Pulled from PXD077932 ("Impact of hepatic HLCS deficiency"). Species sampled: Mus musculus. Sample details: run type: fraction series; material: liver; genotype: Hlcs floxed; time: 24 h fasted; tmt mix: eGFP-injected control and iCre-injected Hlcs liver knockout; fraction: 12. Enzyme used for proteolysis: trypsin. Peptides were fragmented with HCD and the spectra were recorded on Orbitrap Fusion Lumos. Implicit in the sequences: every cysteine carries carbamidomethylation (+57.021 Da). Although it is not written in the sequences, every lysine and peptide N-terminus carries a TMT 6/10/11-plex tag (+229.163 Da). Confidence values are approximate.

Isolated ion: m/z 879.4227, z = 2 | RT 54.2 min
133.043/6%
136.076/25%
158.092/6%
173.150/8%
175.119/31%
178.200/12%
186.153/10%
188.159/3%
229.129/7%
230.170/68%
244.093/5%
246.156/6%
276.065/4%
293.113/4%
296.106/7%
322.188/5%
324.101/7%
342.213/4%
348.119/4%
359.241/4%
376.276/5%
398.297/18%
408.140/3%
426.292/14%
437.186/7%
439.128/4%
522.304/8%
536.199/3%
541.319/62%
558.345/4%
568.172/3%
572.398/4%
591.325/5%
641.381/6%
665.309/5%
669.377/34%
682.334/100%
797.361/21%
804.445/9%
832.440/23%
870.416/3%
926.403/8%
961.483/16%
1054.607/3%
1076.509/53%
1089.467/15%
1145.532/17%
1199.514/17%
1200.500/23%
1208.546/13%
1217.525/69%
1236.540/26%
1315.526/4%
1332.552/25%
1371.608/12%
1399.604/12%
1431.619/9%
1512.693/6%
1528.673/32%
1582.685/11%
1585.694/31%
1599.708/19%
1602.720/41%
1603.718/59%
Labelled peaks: y5 at 682.334, y9 at 1217.525, whole tag at 230.170, b3 at 541.319, b7 at 1076.509, b4 at 669.377, y1 at 175.119, b8 at 1236.540, y10 at 1332.552, immonium Y at 136.076, b5 at 832.440, y9-NH3 at 1200.500, y6 at 797.361, a2 at 398.297, y9-H2O at 1199.514, b6 at 961.483, y8 at 1089.467, b2 at 426.292, a8 at 1208.546, b9 at 1399.604, a9 at 1371.608, y11 at 1431.619, a5 at 804.445, y7 at 926.403, y4 at 522.304, int CY at 324.101, int CYL at 437.186, int CY-CO at 296.106, y2-NH3 at 229.129, immonium C(cam) at 133.043, y1-NH3 at 158.092, y2 at 246.156, a4 at 641.381, b10 at 1512.693, int DQ at 244.093, y5-NH3 at 665.309, int DC at 276.065, y3 at 359.241, int DCY at 439.128, y10-NH3 at 1315.526, y3-NH3 at 342.213, int YE at 293.113, int YED at 408.140, int YEDC at 568.172, int DQYE at 536.199, prec-H2O++ at 870.416
Peptide matches:
1. PVDQYEDCYLAR	very strong, 99%
Modifications: only the fixed ones
Molecular formula: C74[13C]4H117N18[15N]O25S
Share of listed intensity explained: 75%
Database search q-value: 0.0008
Stretches of unproven order: none